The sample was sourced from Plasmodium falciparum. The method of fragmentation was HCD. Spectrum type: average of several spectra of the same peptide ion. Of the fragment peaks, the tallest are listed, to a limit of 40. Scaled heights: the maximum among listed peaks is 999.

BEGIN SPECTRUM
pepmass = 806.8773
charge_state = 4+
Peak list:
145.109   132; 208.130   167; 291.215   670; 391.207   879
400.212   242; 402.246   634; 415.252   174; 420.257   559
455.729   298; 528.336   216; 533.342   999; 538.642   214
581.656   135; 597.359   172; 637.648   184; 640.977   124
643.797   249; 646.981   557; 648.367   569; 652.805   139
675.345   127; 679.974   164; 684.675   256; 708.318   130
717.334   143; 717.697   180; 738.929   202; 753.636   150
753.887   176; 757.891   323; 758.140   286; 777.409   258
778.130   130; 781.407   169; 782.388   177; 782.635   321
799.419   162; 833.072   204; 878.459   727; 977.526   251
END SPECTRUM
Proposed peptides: {"(+144.10)-NRIS(+79.97)SDEFNDEHNK(+144.10)IVT(+79.97)EDIEK(+144.10)": "45%", "(+144.10)-NRIS(+79.97)S(+79.97)DEFNDEHNK(+144.10)IVTEDIEK(+144.10)": "30%", "(+144.10)-NRISS(+79.97)DEFNDEHNK(+144.10)IVT(+79.97)EDIEK(+144.10)": "20%"}
What each peak is (top candidate):
145.109	cleaved tag
208.130	b2^2
291.215	y1
400.212	b6-H3PO4^2
402.246	y2-H2O
415.252	b2
420.257	y2
528.336	b3
533.342	y3
597.359	b4-H3PO4
648.367	y4
652.805	b10-H3PO4^2
684.675	y14^3
777.409	y5
799.419	b6-H3PO4